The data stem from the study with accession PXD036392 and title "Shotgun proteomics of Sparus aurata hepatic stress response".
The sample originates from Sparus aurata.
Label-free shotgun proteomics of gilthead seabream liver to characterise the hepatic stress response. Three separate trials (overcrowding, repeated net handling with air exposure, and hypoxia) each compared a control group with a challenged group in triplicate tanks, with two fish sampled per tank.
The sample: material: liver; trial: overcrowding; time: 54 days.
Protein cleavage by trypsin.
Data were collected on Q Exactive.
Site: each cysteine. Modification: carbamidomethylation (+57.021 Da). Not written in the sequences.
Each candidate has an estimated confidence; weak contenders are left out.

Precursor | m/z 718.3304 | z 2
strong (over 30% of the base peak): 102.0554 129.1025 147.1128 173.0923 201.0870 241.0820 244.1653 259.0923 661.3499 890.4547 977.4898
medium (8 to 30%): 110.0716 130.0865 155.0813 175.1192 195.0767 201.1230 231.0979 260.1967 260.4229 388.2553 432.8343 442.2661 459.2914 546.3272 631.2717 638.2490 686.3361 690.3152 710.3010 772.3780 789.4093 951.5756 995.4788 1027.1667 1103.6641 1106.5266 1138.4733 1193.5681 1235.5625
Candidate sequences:
#1 AEEESTQDSAQLK	99%
Modifications: none
Molecular formula: C57H94N16O27
Calculated monoisotopic mass: 1434.6474 Da
Mass error: -0.8 ppm
Explained intensity: 69%
Cleavages seen: 11 of 12
Protein: ATP binding cassette subfamily C member 12 (ABCC12, A0A671TKU0)
Species: Sparus aurata
Order not fixed by the main ion series: A1-E2
Peak assignments: 147.1128 is y1 | 260.1967 is y2 | 388.2553 is y3 | 459.2914 is y4 | 546.3272 is y5 | 661.3499 is y6 | 789.4093 is y7 | 890.4547 is y8 | 977.4898 is y9 | 1106.5266 is y10 | 1235.5625 is y11 | 201.0870 is b2 | 129.1025 is y1-18 | 130.0865 is y1-17 | 442.2661 is y4-17 | 772.3780 is y7-17 | 173.0923 is a2 | 231.0979 is int EE-28 | 241.0820 is int EE-18 | 259.0923 is int EE | 102.0554 is immonium E